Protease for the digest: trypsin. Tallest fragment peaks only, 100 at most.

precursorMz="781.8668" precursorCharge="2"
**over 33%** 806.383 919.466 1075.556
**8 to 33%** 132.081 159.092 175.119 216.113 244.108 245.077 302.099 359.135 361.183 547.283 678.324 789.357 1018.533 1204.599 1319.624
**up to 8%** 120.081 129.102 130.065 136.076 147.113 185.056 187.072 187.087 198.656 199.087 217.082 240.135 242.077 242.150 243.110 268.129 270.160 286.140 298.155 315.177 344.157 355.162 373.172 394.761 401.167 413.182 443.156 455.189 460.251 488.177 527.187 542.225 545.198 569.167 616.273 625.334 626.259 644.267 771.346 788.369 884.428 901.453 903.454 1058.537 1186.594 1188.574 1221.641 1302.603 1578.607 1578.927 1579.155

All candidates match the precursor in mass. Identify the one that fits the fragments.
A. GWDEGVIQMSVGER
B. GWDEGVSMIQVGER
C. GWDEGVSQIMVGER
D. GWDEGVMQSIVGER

The answer is A, GWDEGVIQMSVGER. Matched b and y ions by option: 16 for A, 13 for B, 13 for C and 13 for D.

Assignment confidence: near certain
Labelled peaks:
175.119,y1
361.183,y3
460.251,y4
547.283,y5
678.324,y6
806.383,y7
919.466,y8
1018.533,y9
1075.556,y10
1204.599,y11
1319.624,y12
244.108,b2
359.135,b3
488.177,b4
545.198,b5
644.267,b6
344.157,y3-NH3
788.369,y7-H2O
789.357,y7-NH3
901.453,y8-H2O
1058.537,y10-NH3
1186.594,y11-H2O
1302.603,y12-NH3
527.187,b5-H2O
626.259,b6-H2O
216.113,a2
616.273,a6
187.072,int. EG
217.082,int. DE-CO
242.150,int. IQ
245.077,int. DE
268.129,int. EGV-H2O
286.140,int. EGV
302.099,int. DEG
373.172,int. SVGE
401.167,int. DEGV
159.092,imm W